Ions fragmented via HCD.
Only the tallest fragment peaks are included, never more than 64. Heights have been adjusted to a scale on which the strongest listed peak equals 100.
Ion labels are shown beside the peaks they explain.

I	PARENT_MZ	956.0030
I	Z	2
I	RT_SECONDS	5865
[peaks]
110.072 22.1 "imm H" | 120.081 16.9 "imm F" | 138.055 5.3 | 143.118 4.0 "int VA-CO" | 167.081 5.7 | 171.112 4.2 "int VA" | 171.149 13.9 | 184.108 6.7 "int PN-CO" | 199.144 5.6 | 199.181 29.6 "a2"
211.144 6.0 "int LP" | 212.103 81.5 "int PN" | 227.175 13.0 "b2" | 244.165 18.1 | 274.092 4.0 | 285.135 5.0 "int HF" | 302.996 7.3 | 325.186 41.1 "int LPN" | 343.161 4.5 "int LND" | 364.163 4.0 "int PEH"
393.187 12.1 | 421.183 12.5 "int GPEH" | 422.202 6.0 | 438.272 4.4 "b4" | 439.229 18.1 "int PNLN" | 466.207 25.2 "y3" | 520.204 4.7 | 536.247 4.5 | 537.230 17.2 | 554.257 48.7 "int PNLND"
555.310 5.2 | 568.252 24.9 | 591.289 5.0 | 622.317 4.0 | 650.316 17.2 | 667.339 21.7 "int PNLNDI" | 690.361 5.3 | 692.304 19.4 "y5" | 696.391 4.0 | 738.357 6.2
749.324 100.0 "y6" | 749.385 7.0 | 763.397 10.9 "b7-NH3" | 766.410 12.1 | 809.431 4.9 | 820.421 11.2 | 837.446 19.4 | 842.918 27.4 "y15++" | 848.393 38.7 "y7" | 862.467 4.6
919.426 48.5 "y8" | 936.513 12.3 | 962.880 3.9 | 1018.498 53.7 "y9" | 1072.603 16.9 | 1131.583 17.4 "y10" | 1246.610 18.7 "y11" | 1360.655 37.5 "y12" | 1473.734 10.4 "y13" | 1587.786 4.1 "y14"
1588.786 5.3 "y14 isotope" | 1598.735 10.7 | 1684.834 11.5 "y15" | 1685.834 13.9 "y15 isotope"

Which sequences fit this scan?
LLPNLNDIVAVGPEHFY
Estimated confidence: high, 99%

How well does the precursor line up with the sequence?
Calculation gives m/z 956.0042, hence an error of -1.2 ppm.

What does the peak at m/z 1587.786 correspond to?
mz=1587.786; ion=y14; description=the last 14 residues (NLNDIVAVGPEHFY), charge 1+

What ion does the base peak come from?
m/z 749.324 is y6: the last 6 residues (GPEHFY), charge 1+.

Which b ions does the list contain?
b2 and b4.